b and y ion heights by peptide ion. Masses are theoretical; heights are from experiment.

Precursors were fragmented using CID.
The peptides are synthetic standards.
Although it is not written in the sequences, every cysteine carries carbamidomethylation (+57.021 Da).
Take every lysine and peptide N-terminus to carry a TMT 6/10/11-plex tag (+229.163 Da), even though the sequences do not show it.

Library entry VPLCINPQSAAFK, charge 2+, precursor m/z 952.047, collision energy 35
329.239; 25 b1
376.276; 9 y1
426.291; 1 b2
489.285; 1 y7 2+
523.344; 13 y2
539.375; 4 b3
594.381; 14 y3
665.418; 9 y4
682.863; 2 y10 2+
699.406; 10 b4
752.450; 12 y5
787.932; 45 y12 2+
812.490; 12 b5
880.509; 3 y6
926.533; 24 b6
977.562; 58 y7
1091.605; 29 y8
1151.644; 4 b8
1204.689; 11 y9
1238.677; 3 b9
1309.714; 5 b10
1364.719; 8 y10
1380.751; 6 b11
1477.803; 2 y11
1527.819; 7 b12
1574.856; 100 y12

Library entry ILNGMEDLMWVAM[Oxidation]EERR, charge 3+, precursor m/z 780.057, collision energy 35
230.635; 33 y3 2+
331.220; 33 y2
668.829; 100 y10 2+
726.342; 67 y11 2+
736.341; 67 y5
998.458; 67 y16 2+
1002.513; 100 b7
1082.526; 67 b16 2+
1092.526; 67 y8
1115.597; 33 b8
1246.637; 67 b9

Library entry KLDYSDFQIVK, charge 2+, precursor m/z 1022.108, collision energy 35
376.276; 26 y1
475.344; 21 y2
587.428; 23 b1
588.428; 15 y3
590.834; 15 b6 2+
664.369; 6 b7 2+
672.356; 8 y9 2+
700.512; 11 b2
716.487; 6 y4
728.398; 39 b8 2+
784.940; 17 b9 2+
815.539; 100 b3
834.474; 9 b10 2+
863.555; 75 y5
978.602; 16 b4
1065.635; 14 b5
1180.661; 82 b6
1228.677; 70 y8
1327.730; 9 b7
1343.704; 14 y9
1455.788; 20 b8
1456.788; 28 y10
1568.872; 20 b9
1667.941; 24 b10

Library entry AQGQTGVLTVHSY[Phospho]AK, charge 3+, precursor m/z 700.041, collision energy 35
301.207; 5 b1
376.276; 27 y1
389.191; 5 y4 2+
429.266; 7 b2
447.313; 22 y2
457.720; 96 y5 2+
486.287; 4 b3
507.255; 14 y6 2+
557.778; 29 y7 2+
614.346; 27 b4
661.375; 58 b11 2+
663.855; 21 y9 2+
690.343; 33 y3
692.365; 4 y10 2+
704.891; 3 b12 2+
715.394; 10 b5
742.889; 2 y11 2+
772.415; 48 b6
777.375; 100 y4
806.919; 1 y12 2+
826.406; 13 b13 2+
835.429; 8 y13 2+
861.924; 8 b14 2+
871.484; 46 b7
899.459; 2 y14 2+
914.433; 55 y5
984.568; 28 b8
1013.502; 8 y6
1085.615; 22 b9
1114.550; 6 y7
1184.684; 29 b10
1227.634; 2 y8